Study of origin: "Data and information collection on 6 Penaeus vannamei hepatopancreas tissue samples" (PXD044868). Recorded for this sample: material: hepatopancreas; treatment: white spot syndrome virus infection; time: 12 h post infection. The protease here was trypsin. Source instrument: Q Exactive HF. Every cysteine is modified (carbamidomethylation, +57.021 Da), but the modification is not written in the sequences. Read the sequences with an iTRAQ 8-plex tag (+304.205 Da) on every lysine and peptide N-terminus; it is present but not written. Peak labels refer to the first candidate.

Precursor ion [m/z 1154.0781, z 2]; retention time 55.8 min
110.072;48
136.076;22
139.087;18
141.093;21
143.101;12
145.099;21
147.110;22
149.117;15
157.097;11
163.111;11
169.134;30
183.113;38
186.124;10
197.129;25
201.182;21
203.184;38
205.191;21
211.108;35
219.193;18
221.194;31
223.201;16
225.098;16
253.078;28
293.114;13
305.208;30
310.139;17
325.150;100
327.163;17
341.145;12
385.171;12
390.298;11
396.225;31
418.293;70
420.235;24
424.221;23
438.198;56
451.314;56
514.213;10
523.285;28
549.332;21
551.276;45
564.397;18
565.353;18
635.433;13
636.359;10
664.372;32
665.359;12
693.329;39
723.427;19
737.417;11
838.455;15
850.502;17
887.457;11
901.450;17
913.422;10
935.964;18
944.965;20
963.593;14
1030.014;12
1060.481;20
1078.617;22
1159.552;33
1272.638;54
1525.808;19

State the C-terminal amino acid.
M = methionine.

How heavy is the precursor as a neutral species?
M = (m/z − 1.00728) × 2 = 2306.142 Da.

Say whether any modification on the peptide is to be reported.
None.

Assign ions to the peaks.
m/z 418.293: b_1 +I
m/z 549.332: b_2 +M
m/z 737.417: b_4 +TS
m/z 850.502: b_5 +L
m/z 963.593: b_6 +I
m/z 1078.617: b_7 +D
m/z 901.450: b_14^2
m/z 944.965: b_15^2 +S
m/z 1030.014: b_17^2 +IG
m/z 935.964: b_15-H2O^2
m/z 390.298: a_1
m/z 110.072: H immonium

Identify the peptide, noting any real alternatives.
IMTSLIDGEEGVDHSIGVM - 0.99

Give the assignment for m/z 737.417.
m/z 737.417 is labelled b_4, which refers to the first 4 residues (IMTS), charge 1+.

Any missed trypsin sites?
None present.